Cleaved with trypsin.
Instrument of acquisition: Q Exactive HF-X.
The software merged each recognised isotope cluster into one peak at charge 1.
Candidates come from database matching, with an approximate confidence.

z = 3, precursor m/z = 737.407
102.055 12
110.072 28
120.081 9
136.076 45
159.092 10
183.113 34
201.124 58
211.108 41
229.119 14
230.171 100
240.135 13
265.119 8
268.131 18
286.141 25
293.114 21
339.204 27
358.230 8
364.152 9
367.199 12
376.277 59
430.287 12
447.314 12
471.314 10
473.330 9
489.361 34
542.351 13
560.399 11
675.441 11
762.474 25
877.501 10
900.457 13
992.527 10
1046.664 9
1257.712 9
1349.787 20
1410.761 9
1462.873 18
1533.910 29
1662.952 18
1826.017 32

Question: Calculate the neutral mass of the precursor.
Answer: 2209.199 Da, the result of (m/z minus 1.00728) times 3.

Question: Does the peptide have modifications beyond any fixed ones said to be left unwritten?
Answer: Yes, record a TMT 6/10/11-plex tag on K9 and a TMT 6/10/11-plex tag on K15.

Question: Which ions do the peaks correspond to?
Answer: 102.055 a1 | 136.076 Y immonium | 159.092 W immonium | 201.124 a2 | 211.108 b2-18 | 229.119 b2 | 230.171 tag ion | 265.119 internal YE-28 | 268.131 b3-18 | 286.141 b3 | 293.114 internal YE | 364.152 internal YEA | 367.199 b4-18 | 376.277 y1 | 489.361 y2 | 675.441 y3 | 762.474 y4 | 877.501 y5 | 992.527 y6 | 1349.787 y7 | 1462.873 y8 | 1533.910 y9 | 1662.952 y10 | 1826.017 y11

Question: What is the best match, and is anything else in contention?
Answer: EVGVYEALK[TMT6plex]DDSWLK[TMT6plex] (very high)

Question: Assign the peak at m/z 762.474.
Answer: Identity of m/z 762.474: y4 - the last 4 residues (SWLK), charge 1+.

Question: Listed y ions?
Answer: y1, y2, y3, y4, y5, y6, y7, y8, y9, y10 and y11.

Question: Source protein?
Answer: Malate dehydrogenase, cytoplasmic (MDH1, P40925), residues 206 to 220.

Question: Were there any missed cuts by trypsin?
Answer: 1 in total, after K9.